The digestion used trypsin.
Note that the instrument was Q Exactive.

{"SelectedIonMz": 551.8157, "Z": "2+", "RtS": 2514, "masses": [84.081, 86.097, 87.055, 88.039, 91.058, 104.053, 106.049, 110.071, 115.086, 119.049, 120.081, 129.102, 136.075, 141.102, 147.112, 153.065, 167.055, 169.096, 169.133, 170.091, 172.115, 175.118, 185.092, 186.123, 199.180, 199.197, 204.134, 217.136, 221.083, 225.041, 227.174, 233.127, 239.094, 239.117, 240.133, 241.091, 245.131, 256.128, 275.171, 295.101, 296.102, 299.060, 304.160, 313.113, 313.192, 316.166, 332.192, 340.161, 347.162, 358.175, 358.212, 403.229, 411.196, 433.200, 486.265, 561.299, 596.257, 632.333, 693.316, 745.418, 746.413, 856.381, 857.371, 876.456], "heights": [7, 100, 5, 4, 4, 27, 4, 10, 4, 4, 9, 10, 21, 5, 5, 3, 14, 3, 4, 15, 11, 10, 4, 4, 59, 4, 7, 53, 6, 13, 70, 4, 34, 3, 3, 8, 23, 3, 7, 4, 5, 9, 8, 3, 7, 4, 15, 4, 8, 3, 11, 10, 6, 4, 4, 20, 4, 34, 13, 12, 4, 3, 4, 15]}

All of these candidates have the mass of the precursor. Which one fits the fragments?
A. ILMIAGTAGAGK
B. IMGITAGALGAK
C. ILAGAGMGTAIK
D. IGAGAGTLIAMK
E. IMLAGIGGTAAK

Candidate A: ILMIAGTAGAGK.

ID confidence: 0.99
Annotated peaks: 84.081: Imm-K-NH3 | 86.097: Imm-L/I | 104.053: Imm-M | 129.102: y1-H2O | 147.112: y1 | 186.123: y2-H2O | 199.180: a2 | 204.134: y2 | 217.136: internal LM-CO | 227.174: b2 | 245.131: internal LM | 275.171: y3 | 316.166: internal MIA | 332.192: y4 | 358.212: b3 | 403.229: y5 | 486.265: y6-H2O | 561.299: y7 | 632.333: y8 | 745.418: y9 | 876.456: y10